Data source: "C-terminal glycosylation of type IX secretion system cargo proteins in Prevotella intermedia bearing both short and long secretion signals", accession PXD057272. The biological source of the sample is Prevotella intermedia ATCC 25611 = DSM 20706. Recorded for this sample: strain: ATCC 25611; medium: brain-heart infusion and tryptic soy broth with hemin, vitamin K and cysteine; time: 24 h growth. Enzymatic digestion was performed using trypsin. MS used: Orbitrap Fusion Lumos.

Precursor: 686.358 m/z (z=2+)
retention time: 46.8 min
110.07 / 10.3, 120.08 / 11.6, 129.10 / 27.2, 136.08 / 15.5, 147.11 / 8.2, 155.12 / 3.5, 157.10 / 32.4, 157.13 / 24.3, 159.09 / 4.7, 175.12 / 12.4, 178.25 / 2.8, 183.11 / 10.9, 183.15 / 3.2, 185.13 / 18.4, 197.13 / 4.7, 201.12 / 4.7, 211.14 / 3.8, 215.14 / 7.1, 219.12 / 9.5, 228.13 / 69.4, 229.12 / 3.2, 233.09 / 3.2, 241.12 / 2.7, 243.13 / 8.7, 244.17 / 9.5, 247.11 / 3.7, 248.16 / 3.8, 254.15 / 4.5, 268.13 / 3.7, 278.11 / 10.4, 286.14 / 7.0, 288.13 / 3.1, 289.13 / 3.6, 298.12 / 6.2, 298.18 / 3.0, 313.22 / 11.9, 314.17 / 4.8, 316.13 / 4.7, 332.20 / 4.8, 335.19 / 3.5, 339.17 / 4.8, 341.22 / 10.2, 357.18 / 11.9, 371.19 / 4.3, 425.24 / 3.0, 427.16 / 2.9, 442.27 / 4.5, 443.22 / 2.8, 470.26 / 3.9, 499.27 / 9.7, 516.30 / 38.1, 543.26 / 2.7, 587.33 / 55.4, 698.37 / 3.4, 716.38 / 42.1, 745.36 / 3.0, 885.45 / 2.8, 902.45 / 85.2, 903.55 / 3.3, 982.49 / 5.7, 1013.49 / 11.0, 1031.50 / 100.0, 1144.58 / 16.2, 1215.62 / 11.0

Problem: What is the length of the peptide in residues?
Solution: Peptide length = 12 residues.

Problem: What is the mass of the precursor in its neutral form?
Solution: 1370.701 Da, calculated as (m/z − 1.00728) × 2.

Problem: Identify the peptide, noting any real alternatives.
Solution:
* GVAIEWEAPLMR (prob. 99%)

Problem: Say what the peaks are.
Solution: {"a2": 129.10, "b2": 157.10, "AI-CO internal": 157.13, "imm(W)": 159.09, "y1": 175.12, "PL-CO internal": 183.15, "AI internal": 185.13, "PL internal": 211.14, "IE-CO internal": 215.14, "b3": 228.13, "IE internal": 243.13, "EW-CO internal": 288.13, "y2-NH3": 289.13, "EW-H2O internal": 298.12, "a4": 313.22, "AIE internal": 314.17, "EW internal": 316.13, "b4": 341.22, "a5": 442.27, "y7-NH3 2+": 443.22, "b5": 470.26, "y4-NH3": 499.27, "y4": 516.30, "y5": 587.33, "y6-H2O": 698.37, "y6": 716.38, "y7": 902.45, "y8-H2O": 1013.49, "y8": 1031.50, "y9": 1144.58, "y10": 1215.62}

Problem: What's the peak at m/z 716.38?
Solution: The ion observed at m/z 716.38 is y6. It represents the last 6 residues (EAPLMR), charge 1+.

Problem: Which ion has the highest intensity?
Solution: Peak at m/z 1031.50, assigned y8: the last 8 residues (EWEAPLMR), charge 1+.

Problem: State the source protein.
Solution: Tryptophanase (tnaA, E9RK37), residues 437 to 448; number of other genes with the same peptide: 2.

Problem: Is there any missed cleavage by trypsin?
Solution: None were missed.